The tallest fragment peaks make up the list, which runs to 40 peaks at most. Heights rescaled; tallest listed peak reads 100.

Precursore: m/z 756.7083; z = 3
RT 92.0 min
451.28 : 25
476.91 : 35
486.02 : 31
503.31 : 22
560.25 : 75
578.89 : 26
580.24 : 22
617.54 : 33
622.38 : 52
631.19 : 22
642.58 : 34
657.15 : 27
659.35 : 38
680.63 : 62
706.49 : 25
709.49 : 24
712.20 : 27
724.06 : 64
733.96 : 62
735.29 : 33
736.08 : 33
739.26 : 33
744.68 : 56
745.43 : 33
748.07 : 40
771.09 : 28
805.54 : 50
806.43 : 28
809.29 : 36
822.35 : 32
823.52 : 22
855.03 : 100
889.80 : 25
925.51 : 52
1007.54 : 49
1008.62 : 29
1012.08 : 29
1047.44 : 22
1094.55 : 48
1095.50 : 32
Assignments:
- 503.31: y(5)
- 560.25: y(6) +G
- 659.35: y(7) +V
- 822.35: y(8) +Y
- 1007.54: y(10) +GQ
- 1094.55: y(11) +S
- 889.80: y(17)^2
- 631.19: b(9)^2
- 724.06: b(11)^2 +GQ
- 805.54: b(12)^2 +Y
- 855.03: b(13)^2 +V
- 1012.08: b(17)^2
- 1047.44: b(18)^2 +A
- 1008.62: y(10)+i
- 1095.50: y(11)+i
Candidate: [+304.2071]-N[+0.9840]AHSATTWSGQYVGGAEAR (85%)
Modifications: a TMTpro tag on the N-terminus and deamidation on N1
Calculated mass: 2267.0892 Da
Precursor mass error: +6.1 ppm
Share of listed intensity explained: 42%
Source protein: Streptavidin (P22629)
Position in protein: 109-127
Taxon: Streptomyces avidinii
Observed mass: 2267.103 Da

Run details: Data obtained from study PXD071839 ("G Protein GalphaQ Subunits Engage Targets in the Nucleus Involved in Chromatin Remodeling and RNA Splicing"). Origin (species): Homo sapiens. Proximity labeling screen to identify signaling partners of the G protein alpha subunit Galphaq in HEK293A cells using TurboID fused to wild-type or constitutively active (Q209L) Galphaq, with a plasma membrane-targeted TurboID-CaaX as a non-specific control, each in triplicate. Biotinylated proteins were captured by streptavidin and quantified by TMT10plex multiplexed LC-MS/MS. Recorded for this sample: strain: HEK293A; material: cells; extract: streptavidin pulldown of biotinylated proteins; multiplexed conditions: Galphaq(Q209L)-TurboID, Galphaq(wild type)-TurboID, TurboID-CaaX control. For digestion, trypsin was used. Fragmentation by CID; spectra measured on Orbitrap Fusion. Fragment masses are of low resolution, good to about 0.5 m/z.